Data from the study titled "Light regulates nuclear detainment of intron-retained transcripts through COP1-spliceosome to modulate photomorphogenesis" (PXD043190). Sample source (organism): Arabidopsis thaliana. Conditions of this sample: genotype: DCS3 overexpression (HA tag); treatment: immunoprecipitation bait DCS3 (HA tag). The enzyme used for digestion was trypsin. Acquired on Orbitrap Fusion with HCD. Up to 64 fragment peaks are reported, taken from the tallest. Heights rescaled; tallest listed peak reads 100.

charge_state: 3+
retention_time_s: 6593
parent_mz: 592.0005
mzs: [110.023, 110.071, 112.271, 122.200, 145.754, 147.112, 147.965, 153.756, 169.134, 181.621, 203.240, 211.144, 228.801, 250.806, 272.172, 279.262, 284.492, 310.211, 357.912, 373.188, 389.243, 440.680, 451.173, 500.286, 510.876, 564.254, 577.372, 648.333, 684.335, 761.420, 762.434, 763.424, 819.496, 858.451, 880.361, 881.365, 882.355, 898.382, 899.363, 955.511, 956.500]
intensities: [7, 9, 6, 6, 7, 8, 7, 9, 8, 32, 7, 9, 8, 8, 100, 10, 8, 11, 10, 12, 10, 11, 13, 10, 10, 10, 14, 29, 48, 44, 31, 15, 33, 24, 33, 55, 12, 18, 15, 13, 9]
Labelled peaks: 272.172 -> y2; 858.451 -> y7; 955.511 -> y8; 211.144 -> b2; 310.211 -> b3; 577.372 -> b6; 819.496 -> b8; 684.335 -> internal-PPLFND
Peptide: LPVPVALEPPLFNDPR 90%
PTMs: none
Chemical formula: C84H132N20O22
Monoisotopic mass: 1772.9825 Da
Error: -1.6 ppm
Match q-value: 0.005